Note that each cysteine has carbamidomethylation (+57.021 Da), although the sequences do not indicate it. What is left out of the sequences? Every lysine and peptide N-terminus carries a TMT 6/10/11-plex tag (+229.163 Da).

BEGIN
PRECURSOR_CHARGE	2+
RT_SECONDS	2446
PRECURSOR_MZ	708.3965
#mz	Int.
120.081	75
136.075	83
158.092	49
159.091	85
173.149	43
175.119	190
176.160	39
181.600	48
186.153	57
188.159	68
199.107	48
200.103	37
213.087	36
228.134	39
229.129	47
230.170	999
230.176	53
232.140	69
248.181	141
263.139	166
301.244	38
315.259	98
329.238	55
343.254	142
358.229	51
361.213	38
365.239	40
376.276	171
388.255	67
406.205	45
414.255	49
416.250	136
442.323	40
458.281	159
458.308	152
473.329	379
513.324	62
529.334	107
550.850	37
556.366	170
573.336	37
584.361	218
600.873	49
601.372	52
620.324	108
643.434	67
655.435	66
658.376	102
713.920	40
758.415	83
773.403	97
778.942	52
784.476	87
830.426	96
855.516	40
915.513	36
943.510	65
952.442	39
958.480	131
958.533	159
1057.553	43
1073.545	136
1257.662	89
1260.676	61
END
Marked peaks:
158.092,y1-NH3+
159.091,immonium W
175.119,y1+
229.129,y2-NH3+
230.170,intact tag
315.259,a1+
343.254,b1+
458.308,y4+
529.334,b2+
573.336,y5+
658.376,b3+
758.415,y7+
958.480,b6+
1057.553,b7+
1073.545,y9+
Proposed peptide: LWEGQDVLAR 0.99
Formula: C61[13C]4H103N16[15N]O18; Calculated mass: 1414.7772 Da; Share of listed intensity explained: 38%; Bond coverage: 7 of 9; Source protein: PHD finger protein 1 (Phf1, A0ABK0KW73); Precursor neutral mass: 1414.778 Da; Order not fixed by the main ion series: G4-Q5, L8-A9

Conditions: The specimen is from Rattus norvegicus. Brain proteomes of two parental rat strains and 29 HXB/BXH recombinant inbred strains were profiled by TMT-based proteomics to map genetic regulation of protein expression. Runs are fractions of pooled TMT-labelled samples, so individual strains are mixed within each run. Experimental condition: material: whole brain. Cleavage enzyme: trypsin. Instrument = Orbitrap Fusion; fragmentation = HCD.